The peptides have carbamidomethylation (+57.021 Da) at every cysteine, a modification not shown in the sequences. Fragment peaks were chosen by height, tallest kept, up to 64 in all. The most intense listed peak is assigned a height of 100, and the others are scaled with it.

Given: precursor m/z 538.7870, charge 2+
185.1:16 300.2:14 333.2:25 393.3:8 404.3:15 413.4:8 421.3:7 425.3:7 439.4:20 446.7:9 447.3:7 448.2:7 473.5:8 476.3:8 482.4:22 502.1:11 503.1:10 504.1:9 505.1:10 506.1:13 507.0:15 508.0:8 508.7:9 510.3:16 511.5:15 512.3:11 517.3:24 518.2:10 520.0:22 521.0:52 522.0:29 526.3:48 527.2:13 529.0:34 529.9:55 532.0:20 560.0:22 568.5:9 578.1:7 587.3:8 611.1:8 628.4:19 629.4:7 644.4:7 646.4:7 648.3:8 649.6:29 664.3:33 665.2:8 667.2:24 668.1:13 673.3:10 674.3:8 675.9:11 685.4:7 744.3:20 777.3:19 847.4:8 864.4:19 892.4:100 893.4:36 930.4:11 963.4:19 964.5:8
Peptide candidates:
1. LADLM[Oxidation]LAGEK (confidence 99%)
Molecular formula: C46H81N11O16S
Calculated monoisotopic mass: 1075.5583 Da
Intensity explained: 40%
Observed mass: 1075.559 Da
Peak annotations: {"y4": 404.3, "y5": 517.3, "y6": 664.3, "y7": 777.3, "y8": 892.4, "y8^2": 446.7, "y9": 963.4, "y9^2": 482.4, "b2": 185.1, "b3": 300.2, "b4": 413.4, "b6": 673.3, "b7": 744.3, "b9": 930.4, "y6-H2O": 646.4, "precursor-H2O^2": 529.9, "y5+i": 518.2, "y6+i": 665.2, "y8+i": 893.4, "y9+i": 964.5}

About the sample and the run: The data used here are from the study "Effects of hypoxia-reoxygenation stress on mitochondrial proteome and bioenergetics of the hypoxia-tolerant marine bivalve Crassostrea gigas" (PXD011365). Species sampled: Magallana gigas. Experimental condition: material: gill mitochondria; extract: phosphoprotein-enriched mitochondrial proteins. The digestion used trypsin. Fragments were measured at unit resolution, so match them within 0.5 m/z.